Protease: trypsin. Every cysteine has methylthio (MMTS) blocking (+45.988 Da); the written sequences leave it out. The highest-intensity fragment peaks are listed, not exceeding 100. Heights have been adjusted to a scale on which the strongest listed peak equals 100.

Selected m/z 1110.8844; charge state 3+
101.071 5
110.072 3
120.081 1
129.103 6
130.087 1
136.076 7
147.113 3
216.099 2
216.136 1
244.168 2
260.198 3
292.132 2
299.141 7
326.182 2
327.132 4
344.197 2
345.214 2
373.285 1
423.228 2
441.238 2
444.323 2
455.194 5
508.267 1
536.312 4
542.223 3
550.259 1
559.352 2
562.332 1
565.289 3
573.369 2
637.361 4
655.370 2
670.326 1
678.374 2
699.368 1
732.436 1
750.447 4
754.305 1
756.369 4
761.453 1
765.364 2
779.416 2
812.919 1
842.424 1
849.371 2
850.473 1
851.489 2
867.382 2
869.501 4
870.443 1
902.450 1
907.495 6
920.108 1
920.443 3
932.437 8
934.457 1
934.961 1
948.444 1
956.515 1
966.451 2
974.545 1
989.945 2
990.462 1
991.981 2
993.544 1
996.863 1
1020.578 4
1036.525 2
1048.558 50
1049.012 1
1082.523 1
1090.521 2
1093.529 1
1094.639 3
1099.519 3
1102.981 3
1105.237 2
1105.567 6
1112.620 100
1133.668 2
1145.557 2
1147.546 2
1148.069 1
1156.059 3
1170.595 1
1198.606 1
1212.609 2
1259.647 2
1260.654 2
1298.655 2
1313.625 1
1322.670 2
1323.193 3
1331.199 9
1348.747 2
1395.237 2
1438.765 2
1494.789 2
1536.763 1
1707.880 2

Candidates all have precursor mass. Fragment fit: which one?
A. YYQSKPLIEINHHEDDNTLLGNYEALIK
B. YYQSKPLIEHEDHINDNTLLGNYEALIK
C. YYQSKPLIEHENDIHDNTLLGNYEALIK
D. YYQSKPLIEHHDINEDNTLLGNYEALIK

The answer is D.

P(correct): 0.90
Assignments:
1331.20 → y23²⁺
299.14 → a2
136.08 → Y immonium
907.50 → y8
1105.57 → b9-NH3
129.10 → y1-H2O
101.07 → Q immonium
455.19 → b3
1020.58 → y9
327.13 → b2
756.37 → b12²⁺
147.11 → y1
260.20 → y2
1156.06 → b19²⁺
1099.52 → b18²⁺
542.22 → b4
110.07 → H immonium
1212.61 → b20²⁺
1322.67 → y23-NH3²⁺
1147.55 → b19-NH3²⁺
991.98 → b16²⁺
326.18 → int. QSK-H2O
444.32 → y4
1105.24 → prec-NH3³⁺
1133.67 → y10
1090.52 → b18-H2O²⁺
1036.53 → y18²⁺
344.20 → int. QSK
1348.75 → y12
1395.24 → y24²⁺
1260.65 → b10 13C
1259.65 → b10
1438.77 → y25²⁺
573.37 → y5
670.33 → b5
812.92 → b13²⁺
934.96 → b15²⁺ 13C
1049.01 → b17²⁺
130.09 → y1-NH3
373.29 → y3
993.54 → b8
934.46 → b15²⁺
850.47 → y7